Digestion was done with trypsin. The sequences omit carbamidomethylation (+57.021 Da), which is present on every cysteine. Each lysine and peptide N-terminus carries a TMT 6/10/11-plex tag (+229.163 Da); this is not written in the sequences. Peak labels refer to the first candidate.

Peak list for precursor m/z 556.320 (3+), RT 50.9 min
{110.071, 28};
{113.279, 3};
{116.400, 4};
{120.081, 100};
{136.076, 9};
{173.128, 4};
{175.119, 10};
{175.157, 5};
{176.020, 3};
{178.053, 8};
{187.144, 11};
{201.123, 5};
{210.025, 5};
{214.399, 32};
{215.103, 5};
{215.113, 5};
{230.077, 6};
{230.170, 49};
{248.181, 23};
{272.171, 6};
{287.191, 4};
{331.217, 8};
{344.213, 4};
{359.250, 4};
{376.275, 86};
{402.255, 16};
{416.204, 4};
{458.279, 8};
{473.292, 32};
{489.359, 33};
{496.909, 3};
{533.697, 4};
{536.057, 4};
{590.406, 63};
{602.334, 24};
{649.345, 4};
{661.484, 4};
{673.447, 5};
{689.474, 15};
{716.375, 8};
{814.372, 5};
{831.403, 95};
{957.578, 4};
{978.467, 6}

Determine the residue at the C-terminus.
Lysine, i.e. K.

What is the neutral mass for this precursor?
1665.938 Da, where the mass equals 3 times (m/z − 1.00728).

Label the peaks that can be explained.
376.275	y1 +K
489.359	y2 +L
590.406	y3 +T
689.474	y4 +V
331.217	b1 +T
402.255	b2 +A
473.292	b3 +A
602.334	b4 +E
716.375	b5 +N
831.403	b6 +D
978.467	b7 +F
359.250	y1-17
287.191	y3-17^2+
814.372	b6-17
173.128	internal-VT-28
201.123	internal-VT
230.077	internal-ND
120.081	immonium F
230.170	tag ion

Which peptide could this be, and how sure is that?
TAAENDFVTLK
Reliability: 99%

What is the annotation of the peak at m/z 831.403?
mz=831.403; ion=b6; description=the first 6 residues (TAAEND), charge 1+

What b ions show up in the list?
b1, b2, b3, b4, b5, b6 and b7.